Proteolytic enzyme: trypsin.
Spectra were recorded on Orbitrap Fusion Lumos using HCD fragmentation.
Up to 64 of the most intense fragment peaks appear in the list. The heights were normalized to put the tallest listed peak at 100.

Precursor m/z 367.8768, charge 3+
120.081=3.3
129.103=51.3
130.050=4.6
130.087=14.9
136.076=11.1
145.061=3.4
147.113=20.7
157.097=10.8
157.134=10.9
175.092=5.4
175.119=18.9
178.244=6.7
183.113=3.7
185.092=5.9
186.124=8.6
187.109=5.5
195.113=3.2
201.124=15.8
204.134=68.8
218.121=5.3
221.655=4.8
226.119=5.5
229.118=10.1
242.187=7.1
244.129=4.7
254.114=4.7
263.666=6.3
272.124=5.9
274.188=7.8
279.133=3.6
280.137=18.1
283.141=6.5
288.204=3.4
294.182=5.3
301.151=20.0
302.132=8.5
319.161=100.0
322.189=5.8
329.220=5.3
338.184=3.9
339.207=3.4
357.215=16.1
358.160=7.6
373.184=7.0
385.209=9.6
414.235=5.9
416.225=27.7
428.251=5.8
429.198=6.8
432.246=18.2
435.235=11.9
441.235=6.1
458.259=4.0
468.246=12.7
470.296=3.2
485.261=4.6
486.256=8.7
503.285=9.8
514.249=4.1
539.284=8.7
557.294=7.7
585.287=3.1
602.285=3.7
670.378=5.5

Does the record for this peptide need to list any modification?
Reportable modification: yes; deamidation on N8.

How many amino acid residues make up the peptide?
10 amino acid residues.

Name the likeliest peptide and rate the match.
LKDLEAIN[Deamidated]GK (0.99)

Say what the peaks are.
ion	m/z
y1	147.113
y2	204.134
y3	319.161
y4	432.246
y5	503.285
b2	242.187
b3	357.215
b4	470.296
b6	670.378
y1-H2O	129.103
y1-NH3	130.087
y2-H2O	186.124
y2-NH3	187.109
y3-H2O	301.151
y3-NH3	302.132
y4-H2O	414.235
y5-NH3	486.256
b3-H2O	339.207
b8-NH3^2	441.235
a3	329.220
internal DL-CO	201.124
internal DL	229.118
internal KD	244.129
internal DLE	358.160
internal DLEA	429.198